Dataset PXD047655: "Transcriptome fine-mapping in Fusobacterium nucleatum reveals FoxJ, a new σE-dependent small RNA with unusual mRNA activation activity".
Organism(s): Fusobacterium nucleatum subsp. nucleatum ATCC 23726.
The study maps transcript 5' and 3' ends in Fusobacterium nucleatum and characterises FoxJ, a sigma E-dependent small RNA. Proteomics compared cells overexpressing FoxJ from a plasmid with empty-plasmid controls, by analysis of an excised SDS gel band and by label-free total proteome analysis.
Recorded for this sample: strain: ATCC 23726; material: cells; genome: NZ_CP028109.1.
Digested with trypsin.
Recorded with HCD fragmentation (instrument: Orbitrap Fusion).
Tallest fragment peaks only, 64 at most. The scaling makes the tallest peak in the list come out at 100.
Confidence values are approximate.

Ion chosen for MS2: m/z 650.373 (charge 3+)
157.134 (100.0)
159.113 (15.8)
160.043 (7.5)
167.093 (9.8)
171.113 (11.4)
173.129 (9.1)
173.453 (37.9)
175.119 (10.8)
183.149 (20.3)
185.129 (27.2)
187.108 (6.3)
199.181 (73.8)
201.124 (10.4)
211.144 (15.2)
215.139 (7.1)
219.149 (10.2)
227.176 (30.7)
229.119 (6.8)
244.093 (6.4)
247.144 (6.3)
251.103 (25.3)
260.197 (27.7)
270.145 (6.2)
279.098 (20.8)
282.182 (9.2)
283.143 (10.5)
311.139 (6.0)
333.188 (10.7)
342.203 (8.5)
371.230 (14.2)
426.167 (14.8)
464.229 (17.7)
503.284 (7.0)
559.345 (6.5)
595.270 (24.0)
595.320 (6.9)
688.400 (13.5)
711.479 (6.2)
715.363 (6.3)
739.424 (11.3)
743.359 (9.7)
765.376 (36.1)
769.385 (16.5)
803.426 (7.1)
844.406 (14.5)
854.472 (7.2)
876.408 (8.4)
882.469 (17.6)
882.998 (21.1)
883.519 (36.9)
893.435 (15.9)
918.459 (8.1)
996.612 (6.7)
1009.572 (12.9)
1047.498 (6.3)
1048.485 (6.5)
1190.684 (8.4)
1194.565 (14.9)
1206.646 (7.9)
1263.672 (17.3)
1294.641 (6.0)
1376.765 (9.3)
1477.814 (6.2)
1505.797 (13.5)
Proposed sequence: AISSLTSVH(cam)LPAGVGIEIK
Match confidence: about even
Competing matches: none
Measured neutral mass: 1948.097 Da
Matched peaks:
157.13 → a2
185.13 → b2
260.20 → y2
282.18 → int LPA
371.23 → y3-H2O
559.35 → y5
739.42 → y14²⁺
883.00 → y17²⁺
883.52 → y9
996.61 → y10
1190.68 → y11